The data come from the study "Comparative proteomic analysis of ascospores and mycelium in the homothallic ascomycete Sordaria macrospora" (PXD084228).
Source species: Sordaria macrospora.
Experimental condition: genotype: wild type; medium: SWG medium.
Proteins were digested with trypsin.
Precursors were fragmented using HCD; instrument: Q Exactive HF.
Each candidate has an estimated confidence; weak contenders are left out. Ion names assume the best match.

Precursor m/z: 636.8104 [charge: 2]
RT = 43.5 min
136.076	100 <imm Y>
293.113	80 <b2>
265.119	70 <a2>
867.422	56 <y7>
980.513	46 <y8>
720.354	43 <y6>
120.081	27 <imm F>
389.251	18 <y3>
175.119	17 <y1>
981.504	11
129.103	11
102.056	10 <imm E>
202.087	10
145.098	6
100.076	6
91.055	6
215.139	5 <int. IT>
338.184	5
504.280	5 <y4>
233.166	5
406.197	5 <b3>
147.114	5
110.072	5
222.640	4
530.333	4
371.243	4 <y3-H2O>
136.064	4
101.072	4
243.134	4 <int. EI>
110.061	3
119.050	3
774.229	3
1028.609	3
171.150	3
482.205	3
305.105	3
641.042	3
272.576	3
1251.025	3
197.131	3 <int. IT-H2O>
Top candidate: YEIFSEDITR (99%)
Elemental formula: C57H85N13O20
Calculated mass: 1271.6034 Da
Precursor mass error: +2.2 ppm
Intensity explained: 81%
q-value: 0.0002
Residues the ladder does not order: Y1-E2, S5-E6, I8-T9